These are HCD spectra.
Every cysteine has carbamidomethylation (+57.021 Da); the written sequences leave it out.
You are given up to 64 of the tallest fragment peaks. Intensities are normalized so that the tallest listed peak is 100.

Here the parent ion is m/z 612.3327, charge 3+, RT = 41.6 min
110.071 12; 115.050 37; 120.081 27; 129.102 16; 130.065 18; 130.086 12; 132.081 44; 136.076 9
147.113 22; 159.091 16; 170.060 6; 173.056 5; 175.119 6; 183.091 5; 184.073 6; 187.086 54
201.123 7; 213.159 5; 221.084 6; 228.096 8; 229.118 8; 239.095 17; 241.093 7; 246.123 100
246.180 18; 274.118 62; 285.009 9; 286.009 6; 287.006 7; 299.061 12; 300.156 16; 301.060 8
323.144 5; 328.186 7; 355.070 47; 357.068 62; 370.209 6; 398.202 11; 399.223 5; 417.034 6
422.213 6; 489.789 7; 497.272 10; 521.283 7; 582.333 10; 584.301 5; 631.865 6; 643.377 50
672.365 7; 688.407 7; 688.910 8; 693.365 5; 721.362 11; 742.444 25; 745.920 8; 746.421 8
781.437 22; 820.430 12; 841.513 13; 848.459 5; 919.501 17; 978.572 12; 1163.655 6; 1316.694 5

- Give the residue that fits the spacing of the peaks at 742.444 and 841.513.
  Here the gap is 99.069, a match for valine (V) with its residue mass of 99.068.

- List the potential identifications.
  SWADLVNAHVVPGSGVVK
Reliability: 99%

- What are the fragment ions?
  147.113 y1, 246.180 y2, 643.377 y7, 742.444 y8, 841.513 y9, 978.572 y10, 489.789 y10^2, 1163.655 y12, 582.333 y12^2, 631.865 y13^2, 688.407 y14^2, 745.920 y15^2, 781.437 y16^2, 274.118 b2, 129.102 y1-H2O, 130.086 y1-NH3, 246.123 a2, 201.123 DL-CO internal, 213.159 LV internal, 229.118 DL internal, 300.156 ADL internal, 323.144 NAH internal, 328.186 DLV internal, 398.202 PGSGV internal, 399.223 ADLV internal, 422.213 VNAH internal, 497.272 PGSGVV internal, 110.071 imm(H), 159.091 imm(W), 688.910 y14^2 13C, 746.421 y15^2 13C

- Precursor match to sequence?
  A theoretical m/z of 612.3319 puts the error at +1.4 ppm.

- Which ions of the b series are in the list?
  b2.

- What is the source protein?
  Uridine 5'-monophosphate synthase (UMPS, P11172), residues 335 to 352.

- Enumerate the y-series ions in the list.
  y1, y2, y7, y8, y9, y10, y12, y13, y14, y15 and y16.